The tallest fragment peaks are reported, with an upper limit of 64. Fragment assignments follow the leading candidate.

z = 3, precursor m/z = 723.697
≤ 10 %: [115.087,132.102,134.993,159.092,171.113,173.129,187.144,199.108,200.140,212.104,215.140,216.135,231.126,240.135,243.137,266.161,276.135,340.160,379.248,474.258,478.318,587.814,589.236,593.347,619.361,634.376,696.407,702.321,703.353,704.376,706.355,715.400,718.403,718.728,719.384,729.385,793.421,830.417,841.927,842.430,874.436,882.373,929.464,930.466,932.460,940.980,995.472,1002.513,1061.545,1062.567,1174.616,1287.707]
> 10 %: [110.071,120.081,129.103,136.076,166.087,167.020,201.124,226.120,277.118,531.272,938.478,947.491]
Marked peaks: 166.087 y1 +F, 882.373 y7, 995.472 y8 +I, 266.161 b2 +KH, 379.248 b3 +L, 478.318 b4 +V, 593.347 b5 +D, 947.491 b8 +EPQ, 474.258 b8^2, 1061.545 b9 +N, 531.272 b9^2, 1174.616 b10 +L, 587.814 b10^2, 1287.707 b11 +I, 938.478 b16^2, 1002.513 b17^2 +Q, 276.135 y2-H2O, 277.118 y2-NH3, 704.376 b6-H2O, 930.466 b8-NH3, 929.464 b16-H2O^2, 340.160 int PQN, 110.071 imm H, 120.081 imm F
Top hit: KHLVDEPQNLIKQNCDQF
Probability correct: 99%
Chemical formula: C94H149N27O30S
Matched intensity: 42%
Bond coverage: 10 of 17
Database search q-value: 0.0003
From protein: Albumin (ALB, P02769)
Position in protein: 401-418
Protein's organism: Bos taurus
Neutral mass: 2168.069 Da
Order taken from the database: K1-H2, E6-Q8, K12-D16

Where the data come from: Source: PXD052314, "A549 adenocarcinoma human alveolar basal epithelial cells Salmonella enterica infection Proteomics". Organisms in this study: Escherichia coli and Homo sapiens. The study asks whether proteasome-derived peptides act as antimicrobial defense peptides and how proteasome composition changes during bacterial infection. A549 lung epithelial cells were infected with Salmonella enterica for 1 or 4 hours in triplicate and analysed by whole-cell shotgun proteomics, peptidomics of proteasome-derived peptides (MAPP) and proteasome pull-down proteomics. Conditions of this sample: strain: A549; material: cells. Keep in mind that nobody digested this sample with a protease before measuring it. MS instrument: Orbitrap Exploris 480 | fragmentation: HCD.